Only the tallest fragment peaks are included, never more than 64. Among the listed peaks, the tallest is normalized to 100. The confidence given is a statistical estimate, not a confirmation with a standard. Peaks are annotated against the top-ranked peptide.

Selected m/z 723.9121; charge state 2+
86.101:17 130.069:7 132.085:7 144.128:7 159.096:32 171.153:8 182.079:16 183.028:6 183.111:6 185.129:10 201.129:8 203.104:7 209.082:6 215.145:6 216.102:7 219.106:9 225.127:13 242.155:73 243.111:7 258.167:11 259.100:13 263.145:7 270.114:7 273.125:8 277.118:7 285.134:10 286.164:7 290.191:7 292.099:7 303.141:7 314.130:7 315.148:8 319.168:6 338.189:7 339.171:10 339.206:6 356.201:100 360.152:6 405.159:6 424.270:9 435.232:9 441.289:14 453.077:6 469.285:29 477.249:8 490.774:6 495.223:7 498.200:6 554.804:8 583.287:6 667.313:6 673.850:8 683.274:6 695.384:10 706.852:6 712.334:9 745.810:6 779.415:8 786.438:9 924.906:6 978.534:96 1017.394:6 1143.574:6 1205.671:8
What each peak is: 356.201: b3 | 978.534: y10 | 242.155: b2 | 469.285: b4 | 86.101: Imm-L/I | 441.289: a4 | 225.127: b2-17 | 339.171: b3-17 | 695.384: y7 | 435.232: int. VSTF | 1205.671: y12 | 338.189: b3-18 | 243.111: int. QN
Match: IQNLPSVSTFVGGK
Confidence: 90%
Modified residues: none | Calculated monoisotopic mass: 1445.7878 Da | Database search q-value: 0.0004 | Order not fixed by the main ion series: I1-Q2, P5-V7, S8-K14

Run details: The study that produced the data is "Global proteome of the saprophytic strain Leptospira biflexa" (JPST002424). The study catalogues the global proteome of the saprophytic spirochete Leptospira biflexa serovar Patoc strain Patoc 1 (Paris). It compares the proteome with that of pathogenic Leptospira interrogans by orthology analysis. The runs are gel sections of SDS-PAGE lanes of L. biflexa protein samples. Leptospira biflexa cell proteins separated by SDS-PAGE; lanes cut into sections, in-gel digested, analysed by LC-MS/MS on a Q Exactive. Sample conditions: organism: Leptospira biflexa; strain: serovar Patoc strain Patoc 1 (Paris); fraction: gel section 9. The protease used was trypsin. Which instrument? Q Exactive.